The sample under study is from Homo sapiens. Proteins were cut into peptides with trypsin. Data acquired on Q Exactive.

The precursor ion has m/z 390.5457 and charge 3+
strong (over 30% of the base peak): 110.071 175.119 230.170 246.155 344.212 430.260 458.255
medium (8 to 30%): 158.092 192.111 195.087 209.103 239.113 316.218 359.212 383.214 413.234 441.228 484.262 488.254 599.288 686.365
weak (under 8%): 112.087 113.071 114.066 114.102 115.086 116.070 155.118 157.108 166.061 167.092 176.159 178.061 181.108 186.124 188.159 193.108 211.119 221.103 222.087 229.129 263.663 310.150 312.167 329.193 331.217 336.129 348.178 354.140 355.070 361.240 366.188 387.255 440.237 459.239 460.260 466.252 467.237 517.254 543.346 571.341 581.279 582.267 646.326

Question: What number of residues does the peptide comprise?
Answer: 8 residues.

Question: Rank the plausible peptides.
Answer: (tmt)-NNIDTHAR (prob. 99%)

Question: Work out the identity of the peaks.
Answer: [(110.071, "H immonium"), (112.087, "R-NH3 immonium"), (157.108, "y1-H2O"), (158.092, "y1-NH3"), (175.119, "y1"), (181.108, "internal HA-CO"), (192.111, "y3++"), (209.103, "internal HA"), (211.119, "internal TH-CO"), (221.103, "internal TH-H2O"), (229.129, "y2-NH3"), (230.170, "intact tag"), (239.113, "internal TH"), (246.155, "y2"), (310.150, "internal THA"), (316.218, "a1"), (336.129, "internal DTH-H2O"), (344.212, "b1"), (348.178, "y6-NH3++"), (354.140, "internal DTH"), (366.188, "y3-NH3"), (383.214, "y3"), (430.260, "a2"), (441.228, "b2-NH3"), (458.255, "b2"), (466.252, "y4-H2O"), (467.237, "y4-NH3"), (484.262, "y4"), (543.346, "a3"), (571.341, "b3"), (581.279, "y5-H2O"), (582.267, "y5-NH3"), (599.288, "y5"), (686.365, "b4")]